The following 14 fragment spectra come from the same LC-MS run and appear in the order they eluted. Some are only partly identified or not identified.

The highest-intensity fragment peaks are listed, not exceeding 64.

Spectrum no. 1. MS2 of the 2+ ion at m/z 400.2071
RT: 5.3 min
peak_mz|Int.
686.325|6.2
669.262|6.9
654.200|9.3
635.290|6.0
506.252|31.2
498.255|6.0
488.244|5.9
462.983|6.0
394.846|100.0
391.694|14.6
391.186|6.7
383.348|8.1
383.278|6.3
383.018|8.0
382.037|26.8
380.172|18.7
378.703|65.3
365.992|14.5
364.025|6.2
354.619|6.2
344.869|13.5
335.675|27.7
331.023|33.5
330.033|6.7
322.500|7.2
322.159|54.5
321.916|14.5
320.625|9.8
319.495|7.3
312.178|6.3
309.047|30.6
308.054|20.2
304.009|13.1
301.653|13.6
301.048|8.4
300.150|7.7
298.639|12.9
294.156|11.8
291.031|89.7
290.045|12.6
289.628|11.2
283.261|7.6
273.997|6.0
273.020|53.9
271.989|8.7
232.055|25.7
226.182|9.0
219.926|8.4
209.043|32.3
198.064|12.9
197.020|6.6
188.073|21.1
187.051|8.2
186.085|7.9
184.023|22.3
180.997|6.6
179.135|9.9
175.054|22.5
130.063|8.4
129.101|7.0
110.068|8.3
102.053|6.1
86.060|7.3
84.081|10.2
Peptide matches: none found

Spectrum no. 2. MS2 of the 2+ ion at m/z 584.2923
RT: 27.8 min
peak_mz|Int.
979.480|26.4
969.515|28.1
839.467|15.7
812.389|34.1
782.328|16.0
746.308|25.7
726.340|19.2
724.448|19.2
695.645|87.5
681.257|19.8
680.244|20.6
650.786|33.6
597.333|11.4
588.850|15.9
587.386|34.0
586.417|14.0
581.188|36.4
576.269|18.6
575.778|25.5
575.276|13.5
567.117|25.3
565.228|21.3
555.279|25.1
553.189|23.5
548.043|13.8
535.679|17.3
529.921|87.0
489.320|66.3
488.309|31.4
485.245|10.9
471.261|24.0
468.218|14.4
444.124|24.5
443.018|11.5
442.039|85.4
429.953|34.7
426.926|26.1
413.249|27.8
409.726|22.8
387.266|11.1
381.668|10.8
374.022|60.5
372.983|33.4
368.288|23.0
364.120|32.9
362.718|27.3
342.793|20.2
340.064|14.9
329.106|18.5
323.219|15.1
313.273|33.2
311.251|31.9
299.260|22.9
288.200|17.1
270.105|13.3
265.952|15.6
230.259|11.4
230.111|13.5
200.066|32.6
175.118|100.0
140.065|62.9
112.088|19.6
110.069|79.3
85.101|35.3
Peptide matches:
  [Formyl]-GNEDHVTVIR [90%]
Assigned peaks: 175.118 = y1, 110.069 = Imm-H, 581.188 = b5, 587.386 = y5, 200.066 = b2, 488.309 = y4, 362.718 = y6²⁺, 575.778 = precursor-NH3²⁺, 444.124 = b4, 724.448 = y6, 329.106 = b3, 288.200 = y2, 839.467 = y7, 575.276 = precursor-H2O²⁺, 387.266 = y3

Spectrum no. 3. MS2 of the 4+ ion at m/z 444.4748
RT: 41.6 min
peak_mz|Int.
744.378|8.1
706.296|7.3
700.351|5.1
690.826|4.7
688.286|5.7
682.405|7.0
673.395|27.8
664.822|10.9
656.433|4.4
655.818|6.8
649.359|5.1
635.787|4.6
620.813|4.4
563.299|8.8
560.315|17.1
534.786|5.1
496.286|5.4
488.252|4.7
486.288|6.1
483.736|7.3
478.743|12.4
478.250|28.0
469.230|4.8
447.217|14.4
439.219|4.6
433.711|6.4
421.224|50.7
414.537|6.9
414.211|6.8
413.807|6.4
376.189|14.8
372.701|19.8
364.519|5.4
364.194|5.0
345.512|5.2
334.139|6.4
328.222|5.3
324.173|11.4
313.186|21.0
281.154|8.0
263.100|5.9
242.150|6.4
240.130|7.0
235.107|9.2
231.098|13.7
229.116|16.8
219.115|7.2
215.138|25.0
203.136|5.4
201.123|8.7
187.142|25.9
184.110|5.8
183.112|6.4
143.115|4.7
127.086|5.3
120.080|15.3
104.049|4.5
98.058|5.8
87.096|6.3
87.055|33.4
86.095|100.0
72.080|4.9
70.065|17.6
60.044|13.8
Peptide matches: none found

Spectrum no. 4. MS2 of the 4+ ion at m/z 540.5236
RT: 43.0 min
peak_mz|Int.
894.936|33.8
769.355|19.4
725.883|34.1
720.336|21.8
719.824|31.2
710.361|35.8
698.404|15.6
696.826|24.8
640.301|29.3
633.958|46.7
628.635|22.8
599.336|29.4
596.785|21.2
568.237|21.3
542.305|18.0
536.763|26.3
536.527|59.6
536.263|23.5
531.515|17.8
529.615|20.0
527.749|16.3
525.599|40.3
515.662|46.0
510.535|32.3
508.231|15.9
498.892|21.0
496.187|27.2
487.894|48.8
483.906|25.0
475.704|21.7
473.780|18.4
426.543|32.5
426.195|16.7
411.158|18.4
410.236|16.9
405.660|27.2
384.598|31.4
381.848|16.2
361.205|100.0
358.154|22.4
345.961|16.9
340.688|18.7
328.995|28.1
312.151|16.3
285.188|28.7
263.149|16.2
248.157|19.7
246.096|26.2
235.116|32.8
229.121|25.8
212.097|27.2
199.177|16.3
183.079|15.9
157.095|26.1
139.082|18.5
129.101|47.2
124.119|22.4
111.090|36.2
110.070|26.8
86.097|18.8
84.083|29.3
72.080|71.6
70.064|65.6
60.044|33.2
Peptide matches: unidentified

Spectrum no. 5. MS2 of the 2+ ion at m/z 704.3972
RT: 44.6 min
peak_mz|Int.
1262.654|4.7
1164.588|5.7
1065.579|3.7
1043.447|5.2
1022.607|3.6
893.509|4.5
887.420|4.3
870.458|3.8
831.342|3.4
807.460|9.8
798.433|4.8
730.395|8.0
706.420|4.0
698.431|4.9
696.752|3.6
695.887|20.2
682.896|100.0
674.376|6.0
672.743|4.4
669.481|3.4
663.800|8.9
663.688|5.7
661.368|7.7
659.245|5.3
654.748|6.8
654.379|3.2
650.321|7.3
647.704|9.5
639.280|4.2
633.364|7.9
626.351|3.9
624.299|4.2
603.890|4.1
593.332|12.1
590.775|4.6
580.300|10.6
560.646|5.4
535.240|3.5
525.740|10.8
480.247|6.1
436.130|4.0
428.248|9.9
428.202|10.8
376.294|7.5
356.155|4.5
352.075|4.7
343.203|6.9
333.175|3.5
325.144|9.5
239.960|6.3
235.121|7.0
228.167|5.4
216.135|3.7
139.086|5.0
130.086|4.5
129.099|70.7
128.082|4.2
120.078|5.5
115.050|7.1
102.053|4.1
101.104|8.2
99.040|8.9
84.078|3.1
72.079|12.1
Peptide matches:
  VKDEKTLLFGEK at M+1 [85%]
Assigned peaks: 72.079 = Imm-V, 593.332 = y5, 807.460 = y7, 343.203 = b3, 480.247 = y4, 120.078 = Imm-F, 228.167 = b2, 130.086 = y1-NH3, 706.420 = y6, 333.175 = y3

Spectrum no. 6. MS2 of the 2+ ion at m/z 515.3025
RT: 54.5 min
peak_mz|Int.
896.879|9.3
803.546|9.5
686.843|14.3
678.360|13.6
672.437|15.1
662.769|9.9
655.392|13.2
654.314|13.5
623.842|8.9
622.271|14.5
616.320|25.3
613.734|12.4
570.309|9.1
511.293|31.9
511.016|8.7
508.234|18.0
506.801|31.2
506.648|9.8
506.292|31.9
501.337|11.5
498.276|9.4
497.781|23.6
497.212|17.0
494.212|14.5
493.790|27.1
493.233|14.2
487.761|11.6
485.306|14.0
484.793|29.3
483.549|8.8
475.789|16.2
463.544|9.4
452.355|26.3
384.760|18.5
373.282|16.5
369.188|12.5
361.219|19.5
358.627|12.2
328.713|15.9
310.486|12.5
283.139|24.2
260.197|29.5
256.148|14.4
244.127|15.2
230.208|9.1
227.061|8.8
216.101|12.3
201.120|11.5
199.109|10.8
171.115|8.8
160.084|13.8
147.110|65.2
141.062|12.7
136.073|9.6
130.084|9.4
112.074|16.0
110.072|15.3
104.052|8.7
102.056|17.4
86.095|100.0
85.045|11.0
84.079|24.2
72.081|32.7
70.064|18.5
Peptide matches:
  EDIK[Carbamyl]QLLK [90%]
Assigned peaks: 86.095 = Imm-L/I, 147.110 = y1, 506.292 = precursor-H2O²⁺, 260.197 = y2, 84.079 = Imm-K-NH3, 384.760 = y6-NH3²⁺, 102.056 = a1, 373.282 = y3, 672.437 = y5, 501.337 = y4, 130.084 = y1-NH3

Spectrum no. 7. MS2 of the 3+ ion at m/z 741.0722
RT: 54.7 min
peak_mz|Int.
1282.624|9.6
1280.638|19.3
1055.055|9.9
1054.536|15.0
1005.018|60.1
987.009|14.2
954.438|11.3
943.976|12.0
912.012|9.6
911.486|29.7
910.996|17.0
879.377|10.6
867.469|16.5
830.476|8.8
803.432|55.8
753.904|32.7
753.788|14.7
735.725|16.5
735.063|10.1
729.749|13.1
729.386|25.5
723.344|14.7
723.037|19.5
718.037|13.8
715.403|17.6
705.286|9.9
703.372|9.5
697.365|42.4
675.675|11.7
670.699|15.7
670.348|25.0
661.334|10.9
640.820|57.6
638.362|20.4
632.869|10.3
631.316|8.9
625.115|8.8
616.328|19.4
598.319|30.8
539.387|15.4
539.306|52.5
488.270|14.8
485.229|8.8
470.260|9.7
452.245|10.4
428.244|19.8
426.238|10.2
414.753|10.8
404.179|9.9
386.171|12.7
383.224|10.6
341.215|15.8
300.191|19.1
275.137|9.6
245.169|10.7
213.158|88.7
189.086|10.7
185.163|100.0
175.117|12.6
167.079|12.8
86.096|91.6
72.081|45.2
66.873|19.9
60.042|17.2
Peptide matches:
  LVSTSQVILPNSENTVGGHLR [75%]
Assigned peaks: 185.163 = a2, 86.096 = Imm-L/I, 213.158 = b2, 1005.018 = y19²⁺, 640.820 = y12²⁺, 803.432 = y15²⁺, 539.306 = y5, 72.081 = Imm-V, 697.365 = y13²⁺, 753.904 = y14²⁺, 598.319 = b6-H2O, 670.348 = y19³⁺, 638.362 = y6, 616.328 = b6, 1280.638 = y12, 300.191 = b3, 715.403 = b7, 910.996 = y17²⁺, 867.469 = y16²⁺, 341.215 = int. QVI, 488.270 = b5, 175.117 = y1, 189.086 = int. ST, 383.224 = b4-H2O, 735.063 = precursor-H2O³⁺, 404.179 = int. STSQ, 470.260 = b5-H2O, 703.372 = y20³⁺

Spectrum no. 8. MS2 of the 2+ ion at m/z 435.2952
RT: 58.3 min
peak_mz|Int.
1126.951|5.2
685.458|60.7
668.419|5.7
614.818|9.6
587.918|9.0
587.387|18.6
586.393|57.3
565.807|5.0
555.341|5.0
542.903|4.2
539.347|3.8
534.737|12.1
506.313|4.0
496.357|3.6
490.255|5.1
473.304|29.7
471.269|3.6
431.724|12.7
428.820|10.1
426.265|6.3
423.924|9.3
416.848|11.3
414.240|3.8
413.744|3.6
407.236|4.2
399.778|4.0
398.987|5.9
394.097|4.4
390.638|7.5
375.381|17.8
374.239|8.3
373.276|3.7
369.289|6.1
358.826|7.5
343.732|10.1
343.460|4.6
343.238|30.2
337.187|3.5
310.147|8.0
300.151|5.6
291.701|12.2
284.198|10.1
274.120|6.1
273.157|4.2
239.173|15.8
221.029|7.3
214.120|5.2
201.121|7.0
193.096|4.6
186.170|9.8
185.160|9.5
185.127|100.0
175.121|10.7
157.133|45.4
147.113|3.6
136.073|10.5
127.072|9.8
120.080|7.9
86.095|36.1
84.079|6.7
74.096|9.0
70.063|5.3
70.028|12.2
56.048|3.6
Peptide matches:
  ALVLVNLK [98%]
Assigned peaks: 185.127 = b2, 685.458 = y6, 586.393 = y5, 157.133 = a2, 86.095 = Imm-L/I, 343.238 = y6²⁺, 473.304 = y4, 284.198 = b3, 374.239 = y3, 214.120 = int. VN, 399.778 = y7²⁺, 147.113 = y1, 496.357 = b5

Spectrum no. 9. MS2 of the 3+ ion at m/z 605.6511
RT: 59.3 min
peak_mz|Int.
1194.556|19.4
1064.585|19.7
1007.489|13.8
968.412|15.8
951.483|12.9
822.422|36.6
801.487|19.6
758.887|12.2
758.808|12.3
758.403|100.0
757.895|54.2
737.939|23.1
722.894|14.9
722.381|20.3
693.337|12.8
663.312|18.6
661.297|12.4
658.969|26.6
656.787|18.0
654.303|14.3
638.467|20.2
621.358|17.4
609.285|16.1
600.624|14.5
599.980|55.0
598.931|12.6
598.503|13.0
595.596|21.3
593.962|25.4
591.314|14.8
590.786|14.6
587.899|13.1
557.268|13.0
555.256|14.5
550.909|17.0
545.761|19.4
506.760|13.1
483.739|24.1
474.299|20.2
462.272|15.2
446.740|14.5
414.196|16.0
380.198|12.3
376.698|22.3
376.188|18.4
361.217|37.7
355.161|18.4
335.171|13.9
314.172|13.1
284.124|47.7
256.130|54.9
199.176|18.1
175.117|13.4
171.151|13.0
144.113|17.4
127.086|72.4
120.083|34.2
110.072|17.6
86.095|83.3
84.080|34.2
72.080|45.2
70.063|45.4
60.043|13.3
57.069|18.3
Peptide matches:
  K[Carbamyl]EAIEHLGADSFLVSR [80%]
  [Carbamyl]-KEAIEHLGADSFLVSR [10%]
Too few site-determining ions to place the modification firmly.
Assigned peaks (best match): 86.095 = Imm-L/I, 599.980 = precursor-NH3³⁺, 757.895 = y14²⁺, 284.124 = b2-NH3, 72.080 = Imm-V, 361.217 = y3, 822.422 = y15²⁺, 120.083 = Imm-F, 722.381 = y13²⁺, 474.299 = y4, 1064.585 = y10, 1194.556 = b11, 545.761 = b10-NH3²⁺, 376.188 = b6²⁺, 355.161 = b3-NH3, 110.072 = Imm-H, 144.113 = a1, 621.358 = y5, 175.117 = y1, 60.043 = Imm-S, 951.483 = y9

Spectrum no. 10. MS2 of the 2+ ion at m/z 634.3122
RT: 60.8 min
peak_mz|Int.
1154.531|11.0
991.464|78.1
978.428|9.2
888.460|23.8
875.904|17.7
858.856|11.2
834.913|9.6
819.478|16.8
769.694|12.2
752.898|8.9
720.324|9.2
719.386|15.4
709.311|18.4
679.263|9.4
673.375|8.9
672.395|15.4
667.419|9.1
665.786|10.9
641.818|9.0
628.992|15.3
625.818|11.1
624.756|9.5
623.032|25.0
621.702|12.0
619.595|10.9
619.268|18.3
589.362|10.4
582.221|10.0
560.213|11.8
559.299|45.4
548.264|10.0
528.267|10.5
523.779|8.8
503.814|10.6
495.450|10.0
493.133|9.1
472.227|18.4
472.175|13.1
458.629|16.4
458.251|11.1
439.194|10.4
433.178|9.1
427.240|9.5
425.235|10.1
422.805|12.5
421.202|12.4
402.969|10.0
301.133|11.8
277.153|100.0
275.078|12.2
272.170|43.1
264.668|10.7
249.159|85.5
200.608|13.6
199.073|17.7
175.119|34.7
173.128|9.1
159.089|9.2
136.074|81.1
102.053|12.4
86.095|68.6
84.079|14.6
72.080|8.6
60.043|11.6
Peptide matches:
  IYCSEITWPR [99%]
Assigned peaks: 277.153 = b2, 249.159 = a2, 136.074 = Imm-Y, 991.464 = y8, 86.095 = Imm-L/I, 559.299 = y4, 272.170 = y2, 175.119 = y1, 888.460 = y7, 709.311 = b6, 672.395 = y5, 458.251 = y3, 1154.531 = y9, 159.089 = Imm-W, 978.428 = b8-H2O, 433.178 = int. CSEI

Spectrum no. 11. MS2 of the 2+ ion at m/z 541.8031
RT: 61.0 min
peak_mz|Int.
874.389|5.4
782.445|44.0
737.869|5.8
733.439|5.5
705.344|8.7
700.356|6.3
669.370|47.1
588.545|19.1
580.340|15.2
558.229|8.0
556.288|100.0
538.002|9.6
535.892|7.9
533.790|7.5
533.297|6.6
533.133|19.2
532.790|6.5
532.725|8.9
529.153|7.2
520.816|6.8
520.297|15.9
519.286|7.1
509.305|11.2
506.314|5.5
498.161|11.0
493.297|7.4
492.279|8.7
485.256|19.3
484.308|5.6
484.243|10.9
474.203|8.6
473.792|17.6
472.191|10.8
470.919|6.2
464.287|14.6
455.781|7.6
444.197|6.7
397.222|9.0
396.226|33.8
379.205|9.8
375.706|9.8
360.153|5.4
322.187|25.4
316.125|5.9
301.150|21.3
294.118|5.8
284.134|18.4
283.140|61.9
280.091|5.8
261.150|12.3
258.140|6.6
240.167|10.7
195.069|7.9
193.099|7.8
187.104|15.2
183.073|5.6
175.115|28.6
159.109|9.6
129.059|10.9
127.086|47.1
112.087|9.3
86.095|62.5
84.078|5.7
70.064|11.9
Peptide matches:
  EK[Carbamyl]LIAYFR [50%]
  [Carbamyl]-EKLIAYFR [35%]
Too few site-determining ions to place the modification firmly.
Assigned peaks (best match): 556.288 = y4, 86.095 = Imm-L/I, 283.140 = b2-H2O, 669.370 = y5, 396.226 = b3-H2O, 322.187 = y2, 301.150 = b2, 580.340 = b5-H2O, 509.305 = b4-H2O, 112.087 = Imm-R-NH3

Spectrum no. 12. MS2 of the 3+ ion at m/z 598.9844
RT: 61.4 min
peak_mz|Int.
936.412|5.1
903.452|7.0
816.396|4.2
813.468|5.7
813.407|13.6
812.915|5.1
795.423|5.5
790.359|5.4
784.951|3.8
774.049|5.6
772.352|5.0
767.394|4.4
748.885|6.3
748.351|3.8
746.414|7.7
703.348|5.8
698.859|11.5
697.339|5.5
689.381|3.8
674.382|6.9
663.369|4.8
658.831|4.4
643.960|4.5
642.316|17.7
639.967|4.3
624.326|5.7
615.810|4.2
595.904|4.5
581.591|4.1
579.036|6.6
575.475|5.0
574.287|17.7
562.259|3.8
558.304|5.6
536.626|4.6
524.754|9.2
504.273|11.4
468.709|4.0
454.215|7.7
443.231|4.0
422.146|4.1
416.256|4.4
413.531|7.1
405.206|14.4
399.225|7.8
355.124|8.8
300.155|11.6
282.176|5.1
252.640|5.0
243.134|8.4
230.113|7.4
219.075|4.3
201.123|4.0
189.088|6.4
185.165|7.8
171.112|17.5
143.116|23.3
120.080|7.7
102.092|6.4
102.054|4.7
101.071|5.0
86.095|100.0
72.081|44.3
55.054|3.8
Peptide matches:
  GIEVLGLACHVSNAQQR [45%]
Assigned peaks: 86.095 = Imm-L/I, 72.081 = Imm-V, 143.116 = a2, 642.316 = y12²⁺, 171.112 = b2, 300.155 = b3, 698.859 = y13²⁺, 243.134 = int. IE, 399.225 = b4, 703.348 = y6, 812.915 = y15²⁺, 101.071 = Imm-Q, 102.054 = Imm-E

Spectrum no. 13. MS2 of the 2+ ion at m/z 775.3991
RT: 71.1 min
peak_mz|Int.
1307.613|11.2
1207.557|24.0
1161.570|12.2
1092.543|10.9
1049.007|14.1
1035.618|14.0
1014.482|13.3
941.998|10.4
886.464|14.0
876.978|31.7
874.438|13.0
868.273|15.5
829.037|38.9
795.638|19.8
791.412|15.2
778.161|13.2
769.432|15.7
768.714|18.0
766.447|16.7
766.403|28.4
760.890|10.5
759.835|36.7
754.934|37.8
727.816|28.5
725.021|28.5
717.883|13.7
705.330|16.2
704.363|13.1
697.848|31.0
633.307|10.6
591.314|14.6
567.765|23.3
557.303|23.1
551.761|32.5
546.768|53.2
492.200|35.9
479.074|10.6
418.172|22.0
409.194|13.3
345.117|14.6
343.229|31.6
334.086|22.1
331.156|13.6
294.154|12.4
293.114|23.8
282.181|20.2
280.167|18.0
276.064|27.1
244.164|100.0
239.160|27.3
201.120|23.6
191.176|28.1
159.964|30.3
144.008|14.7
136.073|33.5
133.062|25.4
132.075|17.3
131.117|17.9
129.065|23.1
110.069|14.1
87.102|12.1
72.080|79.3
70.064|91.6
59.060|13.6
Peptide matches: none found

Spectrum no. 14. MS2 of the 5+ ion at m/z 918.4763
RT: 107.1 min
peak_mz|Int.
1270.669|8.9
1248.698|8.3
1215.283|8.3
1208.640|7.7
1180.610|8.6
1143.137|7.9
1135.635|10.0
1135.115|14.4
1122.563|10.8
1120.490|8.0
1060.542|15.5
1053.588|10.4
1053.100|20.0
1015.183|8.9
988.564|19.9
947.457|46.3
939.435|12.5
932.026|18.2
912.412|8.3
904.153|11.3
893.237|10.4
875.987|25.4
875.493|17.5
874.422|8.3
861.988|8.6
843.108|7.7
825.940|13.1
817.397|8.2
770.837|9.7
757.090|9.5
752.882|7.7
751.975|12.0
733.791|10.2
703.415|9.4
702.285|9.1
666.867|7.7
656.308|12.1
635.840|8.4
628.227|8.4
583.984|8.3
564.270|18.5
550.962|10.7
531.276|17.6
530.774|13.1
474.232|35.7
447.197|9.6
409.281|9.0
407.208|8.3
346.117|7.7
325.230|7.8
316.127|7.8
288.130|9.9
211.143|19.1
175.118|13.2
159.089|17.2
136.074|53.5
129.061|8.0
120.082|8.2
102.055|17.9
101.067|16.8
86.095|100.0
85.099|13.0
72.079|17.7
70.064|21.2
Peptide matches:
  VPVLVHHDKPLAESQVILEYIDETWENYPILPK[Carbamyl]DPYER [40%]
Assigned peaks: 86.095 = Imm-L/I, 136.074 = Imm-Y, 947.457 = y7, 474.232 = y7²⁺, 875.987 = b16²⁺+i, 70.064 = Imm-P, 1053.100 = b19²⁺, 988.564 = b18²⁺, 211.143 = int. PL, 564.270 = y4, 932.026 = b17²⁺, 102.055 = Imm-E, 72.079 = Imm-V, 875.493 = b16²⁺, 159.089 = Imm-W, 1060.542 = y8, 175.118 = y1, 825.940 = b15²⁺, 530.774 = y8²⁺, 550.962 = b15³⁺, 409.281 = b4, 1270.669 = y10, 635.840 = y10²⁺, 1248.698 = b22²⁺, 583.984 = b16³⁺, 316.127 = int. WE

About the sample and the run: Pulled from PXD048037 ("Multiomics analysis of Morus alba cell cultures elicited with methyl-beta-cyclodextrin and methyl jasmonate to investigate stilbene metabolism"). The sample under study is from Morus alba. Sample details: material: suspension culture cells; extract: total protein, phenol extraction, tryptic digest. The peptides come from proteins digested with trypsin. The peptide ions were fragmented by CID; the mass spectrometer was 6550 iFunnel Q-TOF LC/MS.